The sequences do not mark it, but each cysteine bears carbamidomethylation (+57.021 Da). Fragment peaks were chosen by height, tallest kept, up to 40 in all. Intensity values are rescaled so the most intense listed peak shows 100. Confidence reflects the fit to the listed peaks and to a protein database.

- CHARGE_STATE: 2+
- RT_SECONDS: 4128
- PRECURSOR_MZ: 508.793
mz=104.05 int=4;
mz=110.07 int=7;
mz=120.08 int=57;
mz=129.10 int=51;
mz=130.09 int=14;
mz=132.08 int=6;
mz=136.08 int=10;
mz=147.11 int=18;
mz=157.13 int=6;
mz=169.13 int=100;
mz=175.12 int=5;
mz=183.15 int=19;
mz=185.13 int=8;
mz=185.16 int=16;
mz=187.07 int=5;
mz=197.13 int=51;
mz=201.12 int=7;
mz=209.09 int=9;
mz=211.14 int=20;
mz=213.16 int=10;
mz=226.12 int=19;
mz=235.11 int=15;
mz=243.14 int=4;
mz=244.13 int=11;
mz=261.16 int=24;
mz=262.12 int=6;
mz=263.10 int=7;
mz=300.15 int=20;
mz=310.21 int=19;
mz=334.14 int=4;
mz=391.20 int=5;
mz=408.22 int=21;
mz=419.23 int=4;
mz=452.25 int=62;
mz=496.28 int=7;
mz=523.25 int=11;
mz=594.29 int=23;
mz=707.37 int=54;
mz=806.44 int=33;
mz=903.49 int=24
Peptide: IPVLADFNK
Assignment confidence: very high
Molecular formula: C48H77N11O13 | Calculated mass: 1015.5702 Da | Cleavages seen: 8 of 8 | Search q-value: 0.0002 | Precursor neutral mass: 1015.571 Da
Fragment matches:
immonium F 120.08
y1-H2O 129.10
y1-NH3 130.09
y1 147.11
int(LA-CO) 157.13
int(PV-CO) 169.13
a2 183.15
int(LA) 185.13
int(VL-CO) 185.16
int(AD) 187.07
int(PV) 197.13
b2 211.14
int(VL) 213.16
int(DF-CO) 235.11
y2-H2O 243.14
y2-NH3 244.13
y2 261.16
int(FN) 262.12
int(DF) 263.10
int(LAD) 300.15
b3 310.21
int(ADF) 334.14
y3-NH3 391.20
y3 408.22
y8++ 452.25
int(PVLAD) 496.28
y4 523.25
y5 594.29
y6 707.37
y7 806.44
y8 903.49

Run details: The origin of the sample is Brugia malayi. Experimental condition: material: microfilariae; time: microfilariae; treatment: PNGase F deglycosylation in 18O water; extract: total tryptic peptides (no enrichment). The digesting enzyme was trypsin. MS/MS on Q Exactive, fragmentation by HCD.